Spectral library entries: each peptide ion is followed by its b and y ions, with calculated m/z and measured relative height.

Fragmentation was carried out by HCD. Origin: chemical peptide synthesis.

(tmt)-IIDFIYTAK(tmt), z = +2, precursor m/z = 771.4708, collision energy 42
343.254:68% <b1>, 376.276:41% <y1>, 447.313:29% <y2>, 456.338:19% <b2>, 548.361:28% <y3>,
571.365:100% <b3>, 711.424:30% <y4>, 718.434:44% <b4>, 824.508:10% <y5>, 831.518:22% <b5>,
971.576:12% <y6>, 994.581:7% <b6>, 1086.603:6% <y7>, 1095.629:2% <b7>, 1199.687:7% <y8>

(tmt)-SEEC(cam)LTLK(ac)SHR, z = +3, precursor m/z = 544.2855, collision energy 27
156.593:2% <y2++>, 175.119:20% <y1>, 200.109:3% <y3++>, 285.161:16% <y4++>, 312.178:16% <y2>,
317.202:2% <b1>, 341.703:28% <y5++>, 392.227:46% <y6++>, 399.210:67% <y3>, 446.245:11% <b2>,
448.769:9% <y7++>, 528.785:9% <y8++>, 569.315:100% <y4>, 575.287:45% <b3>, 593.306:3% <y9++>,
616.823:2% <b8++>, 682.399:74% <y5>, 728.869:5% <b10++>, 735.318:74% <b4>, 783.447:79% <y6>,
848.402:33% <b5>, 896.531:10% <y7>, 949.450:20% <b6>, 1062.534:7% <b7>, 1232.639:1% <b8>

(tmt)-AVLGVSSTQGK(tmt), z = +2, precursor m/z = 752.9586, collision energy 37
301.207:100% <b1>, 376.276:34% <y1>, 400.276:98% <b2>, 433.297:44% <y2>, 513.360:52% <b3>,
561.356:23% <y3>, 570.381:54% <b4>, 662.403:16% <y4>, 669.450:32% <b5>, 749.435:24% <y5>,
756.482:20% <b6>, 836.468:49% <y6>, 843.514:5% <b7>, 935.536:12% <y7>, 944.561:5% <b8>,
992.557:47% <y8>, 1072.620:6% <b9>, 1105.641:25% <y9>, 1129.641:4% <b10>, 1204.710:10% <y10>